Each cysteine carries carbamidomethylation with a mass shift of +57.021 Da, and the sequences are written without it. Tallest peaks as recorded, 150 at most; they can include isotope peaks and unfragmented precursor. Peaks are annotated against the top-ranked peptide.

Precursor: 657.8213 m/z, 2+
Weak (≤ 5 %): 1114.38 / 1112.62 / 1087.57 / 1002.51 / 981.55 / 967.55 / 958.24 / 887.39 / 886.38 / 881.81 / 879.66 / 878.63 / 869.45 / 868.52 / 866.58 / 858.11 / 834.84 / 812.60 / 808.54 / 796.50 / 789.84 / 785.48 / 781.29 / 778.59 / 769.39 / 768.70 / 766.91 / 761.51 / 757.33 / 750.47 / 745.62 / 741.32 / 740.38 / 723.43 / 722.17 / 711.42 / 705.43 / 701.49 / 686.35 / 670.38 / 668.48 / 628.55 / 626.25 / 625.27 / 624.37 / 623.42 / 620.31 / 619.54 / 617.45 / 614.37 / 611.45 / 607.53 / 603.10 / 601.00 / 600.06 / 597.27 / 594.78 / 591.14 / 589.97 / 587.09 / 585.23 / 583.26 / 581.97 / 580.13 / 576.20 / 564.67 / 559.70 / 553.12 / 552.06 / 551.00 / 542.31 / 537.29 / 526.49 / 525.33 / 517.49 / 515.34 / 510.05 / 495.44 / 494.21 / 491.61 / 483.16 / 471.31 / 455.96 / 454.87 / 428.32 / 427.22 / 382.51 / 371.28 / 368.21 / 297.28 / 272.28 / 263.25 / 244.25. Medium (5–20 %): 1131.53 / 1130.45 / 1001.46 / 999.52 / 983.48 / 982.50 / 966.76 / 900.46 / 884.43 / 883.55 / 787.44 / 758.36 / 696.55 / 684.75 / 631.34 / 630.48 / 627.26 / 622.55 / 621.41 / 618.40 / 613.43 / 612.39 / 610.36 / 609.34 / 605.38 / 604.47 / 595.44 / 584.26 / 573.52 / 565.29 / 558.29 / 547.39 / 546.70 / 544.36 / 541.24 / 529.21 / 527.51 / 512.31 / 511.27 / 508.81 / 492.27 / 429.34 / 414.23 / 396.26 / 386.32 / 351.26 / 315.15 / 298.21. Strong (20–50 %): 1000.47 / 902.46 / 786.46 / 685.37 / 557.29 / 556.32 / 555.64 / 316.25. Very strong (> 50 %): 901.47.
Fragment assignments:
- y7, 901.47
- y4, 557.29
- y8, 1000.47
- y6, 786.46
- y7 isotope, 902.46
- y5, 685.37
- y2, 316.25
- y7-H2O, 883.55
- b4, 414.23
- y3, 429.34
- y10 2+, 622.55
- b3, 315.15
- y6 isotope, 787.44
- b9-NH3 or y8-H2O, 982.50
- b9, 999.52
- b6-H2O, 612.39
- y8 isotope, 1001.46
- b10, 1130.45
- y4 isotope, 558.29
- b7, 758.36
- b4-H2O, 396.26
- b5, 529.21
- b10 isotope, 1131.53
- b5-H2O, 511.27
- b8, 886.38
- b7-NH3, 741.32
- b7-H2O, 740.38
- y5 isotope, 686.35
- b8 isotope, 887.39
Sequence: ADQVDTQQLMR[Label:13C(6)15N(4)] [99%]
Formula: C46[13C]6H89N13[15N]4O20S
Error: +0.6 ppm
Cleavages seen: 9 of 10
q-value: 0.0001
From protein: EH domain-containing protein 4 (EHD4, Q9H223)
Taxon: Homo sapiens

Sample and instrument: The sample is from Homo sapiens. Experimental condition: strain: RPE-1; material: cell lysate; extract: GFP nanotrap immunoprecipitation; silac channels: GFP (light), GFP-SNX3 (medium), GFP-SNX12 (heavy). Proteolysis: trypsin. Fragmentation: CID; instrument: LTQ Orbitrap Velos. Fragment masses are of low resolution, good to about 0.5 m/z.